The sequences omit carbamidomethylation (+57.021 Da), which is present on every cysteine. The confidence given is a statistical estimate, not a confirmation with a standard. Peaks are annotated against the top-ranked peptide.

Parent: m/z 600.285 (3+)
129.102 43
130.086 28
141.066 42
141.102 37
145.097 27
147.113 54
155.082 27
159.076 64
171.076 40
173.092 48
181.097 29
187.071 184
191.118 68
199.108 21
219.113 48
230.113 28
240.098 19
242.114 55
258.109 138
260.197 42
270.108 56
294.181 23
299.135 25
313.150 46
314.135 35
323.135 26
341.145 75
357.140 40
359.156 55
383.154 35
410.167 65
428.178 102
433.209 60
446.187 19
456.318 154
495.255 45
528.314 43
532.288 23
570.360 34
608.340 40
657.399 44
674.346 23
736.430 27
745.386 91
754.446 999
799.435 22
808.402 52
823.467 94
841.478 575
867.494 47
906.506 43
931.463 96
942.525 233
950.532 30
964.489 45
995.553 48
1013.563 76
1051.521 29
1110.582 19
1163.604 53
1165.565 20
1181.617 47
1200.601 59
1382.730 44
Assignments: y1-H2O (129.102), y1-NH3 (130.086), y1 (147.113), a2 (191.118), b2 (219.113), y2 (294.181), y4 (532.288), y6 (808.402), y8 (964.489), y9 (1051.521), y10 (1165.565)
Leading candidate: FAETGQNSGVFEHTFK (90%)
Mods: none
Chemical formula: C81H115N21O26
Monoisotopic mass: 1797.8322 Da
Cleavages seen: 8 of 15
From protein: Uncharacterized protein (NVIE_016740, A0A060HS03)
Protein positions: 252-267
Species: Nitrososphaera viennensis
Cleavage: one end was not made by the enzyme
Order taken from the database: F1-A2, E3-Q6, G9-V10, F11-E12, H13-T14

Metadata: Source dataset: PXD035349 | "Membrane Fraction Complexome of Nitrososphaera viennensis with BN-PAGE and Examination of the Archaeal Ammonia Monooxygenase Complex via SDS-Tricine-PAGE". The sample is from Nitrososphaera viennensis EN76. The sample: strain: EN76; material: membrane fraction; medium: freshwater medium with ammonium chloride and pyruvate; setting: continuous bioreactor culture; extract: n-dodecyl-beta-D-maltoside solubilised membrane proteins, gel bands. Protease for the digest: trypsin. Instrument = Q Exactive HF. These are deconvoluted peaks, so an ion of higher charge, the precursor included, can appear at its 1+ m/z.